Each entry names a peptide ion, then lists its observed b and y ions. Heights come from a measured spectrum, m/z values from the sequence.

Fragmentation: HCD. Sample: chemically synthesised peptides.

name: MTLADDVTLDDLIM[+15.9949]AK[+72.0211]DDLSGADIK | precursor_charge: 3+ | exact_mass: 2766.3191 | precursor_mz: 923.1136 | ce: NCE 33
Product m/z | Intensity | Ion
:-: | :-: | :-:
147.113 | 62 | y1
233.095 | 20 | b2
260.197 | 84 | y2
346.180 | 18 | b3
375.224 | 38 | y3
417.217 | 23 | b4
503.282 | 51 | y5
590.314 | 83 | y6
703.398 | 52 | y7
818.425 | 42 | y8
933.452 | 100 | y9
1133.568 | 60 | y10
1204.606 | 73 | y11
1351.641 | 27 | y12

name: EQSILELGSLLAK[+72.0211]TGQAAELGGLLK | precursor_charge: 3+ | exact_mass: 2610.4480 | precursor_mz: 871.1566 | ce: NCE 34
Product m/z | Intensity | Ion
:-: | :-: | :-:
147.113 | 26 | y1
187.144 | 6 | y3(2+)
244.166 | 6 | y5(2+)
258.108 | 23 | b2
260.197 | 18 | y2
345.140 | 11 | b3
373.281 | 7 | y3
430.302 | 13 | y4
458.225 | 13 | b4
487.324 | 39 | y5
571.309 | 6 | b5
600.408 | 36 | y6
700.351 | 25 | b6
729.451 | 23 | y7
800.488 | 52 | y8
813.435 | 8 | b7
870.973 | 41 | b16(2+)
871.507 | 48 | y17(2+)
957.489 | 13 | b9
999.583 | 12 | y10
1056.605 | 100 | y11
1070.573 | 11 | b10
1157.652 | 92 | y12
1183.657 | 10 | b11
1254.694 | 8 | b12
1357.769 | 33 | y13
1428.806 | 36 | y14
1541.890 | 7 | y15

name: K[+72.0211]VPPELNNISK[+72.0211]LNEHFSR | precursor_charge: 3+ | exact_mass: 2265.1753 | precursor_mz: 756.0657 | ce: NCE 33
Product m/z | Intensity | Ion
:-: | :-: | :-:
175.119 | 26 | y1
262.151 | 8 | y2
273.643 | 4 | y4(2+)
300.192 | 14 | b2
395.186 | 3 | y6(2+)
397.245 | 2 | b3
409.219 | 13 | y3
451.728 | 4 | y7(2+)
494.297 | 9 | b4
546.278 | 28 | y4
551.786 | 3 | y8(2+)
595.302 | 5 | y9(2+)
675.321 | 12 | y5
708.865 | 2 | y11(2+)
765.887 | 4 | y12(2+)
789.364 | 27 | y6
822.429 | 8 | y13(2+)
886.950 | 4 | y14(2+)
902.448 | 22 | y7
929.489 | 4 | b15(2+)
935.476 | 24 | y15(2+)
984.003 | 100 | y16(2+)
1102.564 | 14 | y8
1189.596 | 36 | y9
1302.680 | 10 | y10
1416.723 | 10 | y11
1530.766 | 5 | y12
1643.850 | 2 | y13
1869.945 | 2 | y15

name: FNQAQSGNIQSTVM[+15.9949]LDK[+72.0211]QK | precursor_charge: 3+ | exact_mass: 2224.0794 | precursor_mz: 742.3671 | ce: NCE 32
Product m/z | Intensity | Ion
:-: | :-: | :-:
138.089 | 1 | y2(2+)
147.113 | 82 | y1
262.119 | 62 | b2
275.171 | 15 | y2
390.177 | 55 | b3
425.721 | 2 | y6(2+)
461.214 | 53 | b4
475.255 | 8 | y7(2+)
475.287 | 58 | y3
589.273 | 38 | b5
590.314 | 60 | y4
676.305 | 8 | b6
703.398 | 72 | y5
733.326 | 17 | b7
847.369 | 24 | b8
850.434 | 100 | y6
918.462 | 9 | y16(2+)
949.502 | 36 | y7
960.453 | 27 | b9
982.491 | 2 | y17(2+)
1050.550 | 26 | y8
1088.512 | 4 | b10
1137.582 | 77 | y9
1265.641 | 21 | y10
1276.592 | 1 | b12
1378.725 | 3 | y11
1636.821 | 1 | y14

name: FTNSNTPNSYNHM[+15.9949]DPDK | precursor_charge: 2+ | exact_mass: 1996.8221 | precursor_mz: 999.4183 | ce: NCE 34
Product m/z | Intensity | Ion
:-: | :-: | :-:
147.113 | 15 | y1
249.123 | 28 | b2
262.140 | 18 | y2
359.193 | 100 | y3
363.166 | 10 | b3
450.198 | 12 | b4
474.219 | 14 | y4
564.241 | 6 | b5
621.255 | 12 | y5
665.289 | 11 | b6
667.278 | 10 | y11(2+)
717.801 | 7 | y12(2+)
758.314 | 23 | y6
872.357 | 12 | y7
1035.420 | 11 | y8
1122.452 | 8 | y9
1236.495 | 7 | y10
1333.548 | 66 | y11
1434.595 | 11 | y12

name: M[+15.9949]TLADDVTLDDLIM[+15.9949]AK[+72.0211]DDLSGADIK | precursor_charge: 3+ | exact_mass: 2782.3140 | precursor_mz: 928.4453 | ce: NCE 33
Product m/z | Intensity | Ion
:-: | :-: | :-:
147.113 | 90 | y1
249.090 | 75 | b2
260.197 | 100 | y2
503.282 | 75 | y5
548.238 | 78 | b5
703.398 | 61 | y7
863.382 | 54 | b8
933.452 | 54 | y9
1133.568 | 60 | y10
1204.606 | 83 | y11
1206.519 | 48 | b11

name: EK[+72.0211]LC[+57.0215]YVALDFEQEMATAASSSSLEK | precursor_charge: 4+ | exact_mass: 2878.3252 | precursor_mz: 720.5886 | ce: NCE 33
Product m/z | Intensity | Ion
:-: | :-: | :-:
147.113 | 13 | y1
276.155 | 18 | y2
330.166 | 28 | b2
369.187 | 1 | y7(2+)
389.239 | 16 | y3
443.250 | 26 | b3
476.271 | 20 | y4
563.304 | 24 | y5
650.336 | 37 | y6
656.308 | 1 | y13(2+)
737.368 | 87 | y7
808.405 | 100 | y8
865.412 | 100 | b6
879.442 | 64 | y9
936.450 | 64 | b7
980.490 | 68 | y10
1051.527 | 49 | y11
1182.567 | 30 | y12
1311.610 | 17 | y13
1439.668 | 4 | y14
1568.711 | 2 | y15

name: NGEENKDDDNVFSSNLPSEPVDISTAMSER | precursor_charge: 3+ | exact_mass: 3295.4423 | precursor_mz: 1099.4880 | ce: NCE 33
Product m/z | Intensity | Ion
:-: | :-: | :-:
172.072 | 4 | b2
175.119 | 22 | y1
301.114 | 9 | b3
304.162 | 4 | y2
391.194 | 4 | y3
430.157 | 5 | b4
522.234 | 4 | y4
566.213 | 19 | b10(2+)
593.271 | 5 | y5
603.295 | 3 | y11(2+)
615.747 | 13 | b11(2+)
694.319 | 7 | y6
759.859 | 8 | y14(2+)
781.351 | 24 | y7
787.322 | 5 | b7
889.877 | 13 | b16(2+)
894.435 | 28 | y8
1009.462 | 24 | y9
1017.376 | 12 | b9
1033.989 | 5 | y19(2+)
1108.530 | 5 | y10
1131.418 | 16 | b10
1205.583 | 85 | y11
1230.487 | 19 | b11
1334.626 | 6 | y12
1377.555 | 6 | b12
1421.658 | 14 | y13
1518.710 | 100 | y14

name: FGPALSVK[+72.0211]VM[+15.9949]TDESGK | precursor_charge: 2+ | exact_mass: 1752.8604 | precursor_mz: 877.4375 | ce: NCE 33
Product m/z | Intensity | Ion
:-: | :-: | :-:
147.113 | 21 | y1
204.134 | 15 | y2
205.097 | 5 | b2
291.166 | 22 | y3
302.150 | 43 | b3
373.187 | 49 | b4
420.209 | 21 | y4
486.271 | 13 | b5
486.282 | 13 | b9(2+)
535.236 | 17 | y5
573.303 | 8 | b6
636.284 | 41 | y6
775.393 | 13 | y14(2+)
783.319 | 41 | y7
882.387 | 53 | y8
1082.503 | 66 | y9
1118.591 | 10 | b10
1181.572 | 35 | y10
1268.604 | 100 | y11
1381.688 | 28 | y12
1452.725 | 6 | y13